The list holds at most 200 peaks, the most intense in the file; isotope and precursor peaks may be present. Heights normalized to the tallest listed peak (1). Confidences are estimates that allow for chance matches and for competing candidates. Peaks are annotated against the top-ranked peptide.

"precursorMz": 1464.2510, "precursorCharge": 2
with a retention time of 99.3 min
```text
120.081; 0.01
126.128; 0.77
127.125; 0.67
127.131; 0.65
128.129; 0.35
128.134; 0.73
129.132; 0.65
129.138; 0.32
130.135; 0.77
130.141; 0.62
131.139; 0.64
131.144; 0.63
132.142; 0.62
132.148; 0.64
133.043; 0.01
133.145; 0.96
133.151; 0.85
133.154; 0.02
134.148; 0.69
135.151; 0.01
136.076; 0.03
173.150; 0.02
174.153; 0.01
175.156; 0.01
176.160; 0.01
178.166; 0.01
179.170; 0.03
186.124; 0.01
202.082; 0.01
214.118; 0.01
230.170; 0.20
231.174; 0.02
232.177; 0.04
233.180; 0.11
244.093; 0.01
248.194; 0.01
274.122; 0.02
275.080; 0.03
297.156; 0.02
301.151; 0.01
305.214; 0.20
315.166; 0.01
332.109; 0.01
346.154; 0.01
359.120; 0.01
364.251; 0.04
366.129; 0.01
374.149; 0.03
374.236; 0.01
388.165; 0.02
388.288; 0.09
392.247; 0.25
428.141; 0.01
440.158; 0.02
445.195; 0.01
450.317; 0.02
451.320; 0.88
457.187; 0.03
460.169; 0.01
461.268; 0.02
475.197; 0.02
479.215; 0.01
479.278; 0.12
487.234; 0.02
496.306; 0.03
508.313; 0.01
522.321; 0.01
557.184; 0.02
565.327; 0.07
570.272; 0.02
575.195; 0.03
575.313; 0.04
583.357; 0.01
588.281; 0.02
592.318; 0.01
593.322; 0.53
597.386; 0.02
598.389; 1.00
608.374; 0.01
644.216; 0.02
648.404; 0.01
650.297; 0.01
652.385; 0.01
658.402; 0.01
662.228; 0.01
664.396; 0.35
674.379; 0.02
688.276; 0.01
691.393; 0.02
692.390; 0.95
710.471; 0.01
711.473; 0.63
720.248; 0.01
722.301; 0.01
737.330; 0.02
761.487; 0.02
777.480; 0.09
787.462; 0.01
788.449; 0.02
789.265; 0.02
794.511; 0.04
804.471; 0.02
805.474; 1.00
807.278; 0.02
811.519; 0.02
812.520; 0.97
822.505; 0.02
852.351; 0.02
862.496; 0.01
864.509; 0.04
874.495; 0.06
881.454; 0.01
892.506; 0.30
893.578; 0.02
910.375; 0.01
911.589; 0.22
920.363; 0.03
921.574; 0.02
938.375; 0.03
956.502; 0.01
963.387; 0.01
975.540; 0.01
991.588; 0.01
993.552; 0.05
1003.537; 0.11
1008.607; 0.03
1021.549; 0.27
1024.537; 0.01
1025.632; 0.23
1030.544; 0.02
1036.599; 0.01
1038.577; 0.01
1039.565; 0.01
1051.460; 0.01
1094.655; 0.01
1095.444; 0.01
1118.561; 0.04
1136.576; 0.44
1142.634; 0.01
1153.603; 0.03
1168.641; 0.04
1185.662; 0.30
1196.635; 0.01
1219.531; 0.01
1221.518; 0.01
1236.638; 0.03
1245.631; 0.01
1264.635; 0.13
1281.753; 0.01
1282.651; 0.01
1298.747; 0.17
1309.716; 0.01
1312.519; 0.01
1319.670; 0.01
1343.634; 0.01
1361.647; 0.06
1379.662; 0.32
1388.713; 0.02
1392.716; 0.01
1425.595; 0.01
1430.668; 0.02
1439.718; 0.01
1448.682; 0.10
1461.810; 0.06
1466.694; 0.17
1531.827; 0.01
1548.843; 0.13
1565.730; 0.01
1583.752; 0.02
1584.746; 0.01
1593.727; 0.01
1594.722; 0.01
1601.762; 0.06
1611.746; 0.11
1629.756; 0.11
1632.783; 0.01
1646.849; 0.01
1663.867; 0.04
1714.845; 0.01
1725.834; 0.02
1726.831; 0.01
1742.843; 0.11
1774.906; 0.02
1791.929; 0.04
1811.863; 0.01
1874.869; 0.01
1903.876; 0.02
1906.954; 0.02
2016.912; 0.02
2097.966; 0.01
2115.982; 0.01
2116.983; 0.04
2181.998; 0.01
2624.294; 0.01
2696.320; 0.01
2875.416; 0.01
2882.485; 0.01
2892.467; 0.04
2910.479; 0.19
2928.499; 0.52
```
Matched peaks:
| m/z | ion |
|---|---|
| 451.320 | y1 |
| 598.389 | y2 |
| 711.473 | y3 |
| 812.520 | y4 |
| 911.589 | y5 |
| 1025.632 | y6 |
| 1185.662 | y7 |
| 1298.747 | y8 |
| 1461.810 | y9 |
| 1548.843 | y10 |
| 1663.867 | y11 |
| 1791.929 | y12 |
| 1906.954 | y13 |
| 1118.561 | y16 2+ |
| 392.247 | b1 |
| 479.278 | b2 |
| 593.322 | b3 |
| 692.390 | b4 |
| 805.474 | b5 |
| 892.506 | b6 |
| 1021.549 | b7 |
| 1136.576 | b8 |
| 1264.635 | b9 |
| 1379.662 | b10 |
| 1466.694 | b11 |
| 1629.756 | b12 |
| 1742.843 | b13 |
| 2016.912 | b15 |
| 2115.982 | b16 |
| 794.511 | y4-H2O |
| 893.578 | y5-H2O |
| 1008.607 | y6-NH3 |
| 1168.641 | y7-NH3 |
| 1531.827 | y10-NH3 |
| 1646.849 | y11-NH3 |
| 1774.906 | y12-NH3 |
| 461.268 | b2-H2O |
| 575.313 | b3-H2O |
| 674.379 | b4-H2O |
| 787.462 | b5-H2O |
| 788.449 | b5-NH3 |
| 874.495 | b6-H2O |
| 1003.537 | b7-H2O |
| 1361.647 | b10-H2O |
| 1448.682 | b11-H2O |
| 1611.746 | b12-H2O |
| 2097.966 | b16-H2O |
| 364.251 | a1 |
| 565.327 | a3 |
| 664.396 | a4 |
| 777.480 | a5 |
| 864.509 | a6 |
| 993.552 | a7 |
| 1236.638 | a9 |
| 1601.762 | a12 |
| 1714.845 | a13 |
| 186.124 | internal NV-CO |
| 202.082 | internal SN |
| 214.118 | internal NV |
| 244.093 | internal DQ |
| 274.122 | internal LC(cam) |
| 275.080 | internal C(cam)N |
| 297.156 | internal NVT-H2O |
| 301.151 | internal SNV |
| 315.166 | internal NVT |
| 332.109 | internal SED |
| 359.120 | internal DQD |
| 366.129 | internal DSY |
| 374.149 | internal C(cam)NV |
| 388.165 | internal LC(cam)N |
| 445.195 | internal LSED |
| 460.169 | internal SEDQ |
| 475.197 | internal C(cam)NVT |
| 479.215 | internal DSYL |
| 487.234 | internal LC(cam)NV |
| 120.081 | immonium F |
| 133.043 | immonium C(cam) |
| 136.076 | immonium Y |
| 305.214 | tag ion |
| 126.128 | reporter |
| 127.125 | reporter |
| 127.131 | reporter |
| 128.129 | reporter |
| 128.134 | reporter |
| 129.132 | reporter |
| 129.138 | reporter |
| 130.135 | reporter |
| 130.141 | reporter |
| 131.139 | reporter |
| 131.144 | reporter |
| 132.142 | reporter |
| 132.148 | reporter |
| 133.145 | reporter |
| 133.151 | reporter |
| 133.154 | reporter |
| 134.148 | reporter |
| 135.151 | reporter |
Candidates:
* (tmtpro)-SSNVLSEDQDSYLC(cam)NVTLFK(tmtpro) (confidence 99%)
PTMs: a TMTpro tag on the N-terminus, carbamidomethylation on C14 and a TMTpro tag on K20; Elemental formula: C115[13C]14H205N27[15N]4O43S; Bonds covered: 19 of 19; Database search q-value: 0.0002; Precursor neutral mass: 2926.487 Da

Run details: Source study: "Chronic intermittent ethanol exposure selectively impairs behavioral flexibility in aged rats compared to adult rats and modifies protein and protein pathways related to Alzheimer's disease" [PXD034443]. The analysed material came from Rattus norvegicus. Recorded for this sample: material: hippocampus; time: young adult (8 weeks old at start); tmt mix: ethanol gavage and water gavage rats; fraction: 3. The sample was digested using trypsin. These spectra were measured on Q Exactive HF.